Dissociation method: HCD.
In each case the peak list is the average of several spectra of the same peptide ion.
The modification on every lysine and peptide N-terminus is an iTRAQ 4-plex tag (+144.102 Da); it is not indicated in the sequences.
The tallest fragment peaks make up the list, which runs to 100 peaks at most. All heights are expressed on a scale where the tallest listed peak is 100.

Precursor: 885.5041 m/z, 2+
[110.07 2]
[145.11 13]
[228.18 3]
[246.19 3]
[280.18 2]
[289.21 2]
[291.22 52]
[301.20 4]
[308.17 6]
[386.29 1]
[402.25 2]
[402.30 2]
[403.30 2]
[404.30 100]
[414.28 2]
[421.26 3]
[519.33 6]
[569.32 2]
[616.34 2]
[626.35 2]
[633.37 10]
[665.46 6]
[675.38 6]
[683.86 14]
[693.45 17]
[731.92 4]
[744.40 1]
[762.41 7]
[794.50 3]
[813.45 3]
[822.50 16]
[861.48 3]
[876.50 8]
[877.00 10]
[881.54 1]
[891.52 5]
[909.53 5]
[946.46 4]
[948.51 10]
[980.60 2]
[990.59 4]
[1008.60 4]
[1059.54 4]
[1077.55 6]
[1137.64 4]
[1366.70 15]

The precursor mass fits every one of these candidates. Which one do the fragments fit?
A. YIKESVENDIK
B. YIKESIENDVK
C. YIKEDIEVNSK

Option A.

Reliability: very strong, 99%
Fragment assignments:
tag ion: 145.11
a1: 280.18
y1: 291.22
b1: 308.17
y2-H2O: 386.29
internal-KE: 402.25
y2: 404.30
b2: 421.26
y3: 519.33
b7^2+: 569.32
y4-NH3: 616.34
b8^2+: 626.35
y4: 633.37
a3: 665.46
y9^2+: 675.38
b9^2+: 683.86
b3: 693.45
y10^2+: 731.92
y5-H2O: 744.40
y5: 762.41
a4: 794.50
b4: 822.50
y6: 861.48
precursor-H2O^2+: 876.50
precursor-H2O^2+ 13C: 877.00
a5: 881.54
b5-H2O: 891.52
b5: 909.53
y7: 948.51
a6: 980.60
b6-H2O: 990.59
b6: 1008.60
y8-H2O: 1059.54
y8: 1077.55
b7: 1137.64
b9: 1366.70